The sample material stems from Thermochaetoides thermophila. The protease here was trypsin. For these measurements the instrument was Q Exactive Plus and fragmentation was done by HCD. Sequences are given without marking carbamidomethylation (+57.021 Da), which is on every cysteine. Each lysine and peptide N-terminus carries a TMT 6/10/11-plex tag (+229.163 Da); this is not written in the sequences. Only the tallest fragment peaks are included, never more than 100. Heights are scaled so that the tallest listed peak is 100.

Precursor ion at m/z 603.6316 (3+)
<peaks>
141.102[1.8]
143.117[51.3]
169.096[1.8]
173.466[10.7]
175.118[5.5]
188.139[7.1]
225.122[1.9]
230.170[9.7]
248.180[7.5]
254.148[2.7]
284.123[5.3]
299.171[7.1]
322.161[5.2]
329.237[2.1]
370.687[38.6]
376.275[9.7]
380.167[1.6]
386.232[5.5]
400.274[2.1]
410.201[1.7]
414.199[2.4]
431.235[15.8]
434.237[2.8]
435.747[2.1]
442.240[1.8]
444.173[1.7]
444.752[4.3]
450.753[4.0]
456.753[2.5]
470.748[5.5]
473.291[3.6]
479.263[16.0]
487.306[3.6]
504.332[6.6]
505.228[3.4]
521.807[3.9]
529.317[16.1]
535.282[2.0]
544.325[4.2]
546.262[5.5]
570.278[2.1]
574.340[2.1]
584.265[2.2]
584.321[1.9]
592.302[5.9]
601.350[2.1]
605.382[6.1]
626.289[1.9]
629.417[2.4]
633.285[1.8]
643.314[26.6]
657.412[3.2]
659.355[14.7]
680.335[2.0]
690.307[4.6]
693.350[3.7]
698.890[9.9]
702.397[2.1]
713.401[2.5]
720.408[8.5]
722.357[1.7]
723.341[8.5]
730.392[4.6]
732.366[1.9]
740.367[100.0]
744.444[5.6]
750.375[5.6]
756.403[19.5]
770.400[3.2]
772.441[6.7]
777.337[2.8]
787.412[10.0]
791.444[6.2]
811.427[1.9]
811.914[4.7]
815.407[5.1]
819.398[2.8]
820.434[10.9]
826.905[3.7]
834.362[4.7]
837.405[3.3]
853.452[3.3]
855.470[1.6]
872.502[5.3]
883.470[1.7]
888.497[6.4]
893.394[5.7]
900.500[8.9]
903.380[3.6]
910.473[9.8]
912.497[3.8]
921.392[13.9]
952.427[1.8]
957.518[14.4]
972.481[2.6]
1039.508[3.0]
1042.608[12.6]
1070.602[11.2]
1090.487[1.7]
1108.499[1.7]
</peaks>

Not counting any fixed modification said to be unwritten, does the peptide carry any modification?
No, nothing to report.

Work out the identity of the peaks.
{"376.275": "y1", "504.332": "y2", "605.382": "y3", "720.408": "y4", "791.444": "y5", "888.497": "y6", "444.752": "y6++", "505.228": "b2", "633.285": "b3", "690.307": "b4", "777.337": "b5", "834.362": "b6", "921.392": "b7", "487.306": "y2-NH3", "702.397": "y4-H2O", "435.747": "y6-H2O++", "957.518": "y7-H2O", "479.263": "y7-H2O++", "903.380": "b7-H2O", "893.394": "a7", "230.170": "tag ion"}

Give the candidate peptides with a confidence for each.
CDQGSGSPADTQK, 0.99

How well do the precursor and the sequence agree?
That is an error of -2.6 ppm, since the calculated m/z is 603.6332.

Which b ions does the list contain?
b2, b3, b4, b5, b6 and b7.